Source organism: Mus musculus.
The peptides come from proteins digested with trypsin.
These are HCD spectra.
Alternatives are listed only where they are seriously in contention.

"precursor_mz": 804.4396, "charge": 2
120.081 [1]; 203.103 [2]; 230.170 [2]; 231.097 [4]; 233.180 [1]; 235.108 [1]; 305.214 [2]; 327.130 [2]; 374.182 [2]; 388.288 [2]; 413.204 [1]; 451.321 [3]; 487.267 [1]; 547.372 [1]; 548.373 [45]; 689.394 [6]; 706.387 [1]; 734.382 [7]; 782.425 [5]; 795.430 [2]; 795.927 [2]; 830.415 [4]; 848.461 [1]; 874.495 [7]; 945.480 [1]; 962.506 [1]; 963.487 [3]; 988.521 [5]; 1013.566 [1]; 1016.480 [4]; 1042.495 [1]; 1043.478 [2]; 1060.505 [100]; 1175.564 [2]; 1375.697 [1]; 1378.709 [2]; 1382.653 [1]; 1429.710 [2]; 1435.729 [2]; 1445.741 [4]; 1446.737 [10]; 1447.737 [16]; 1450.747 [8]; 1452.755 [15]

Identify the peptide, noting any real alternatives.
  TEISFRPNDPK[TMTpro] [0.99]

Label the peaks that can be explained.
451.321 → y1
548.373 → y2
874.495 → y5
689.394 → y9++
231.097 → b2
734.382 → b6
945.480 → b8
1060.505 → b9
1013.566 → y6-NH3
413.204 → b4-H2O
1042.495 → b9-H2O
1043.478 → b9-NH3
203.103 → a2
706.387 → a6
795.430 → precursor-H2O++
795.927 → precursor-NH3++
235.108 → internal-SF
327.130 → internal-PND
120.081 → Imm-F
305.214 → whole tag

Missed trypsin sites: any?
Missed cleavages: none.

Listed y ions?
y1, y2, y5 and y9.

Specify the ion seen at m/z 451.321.
The ion at m/z 451.321 is y1, corresponding to the last residue (K), charge 1+.

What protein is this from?
Sodium/potassium-transporting ATPase subunit beta-1 (Atp1b1, P14094), residues 86 to 96.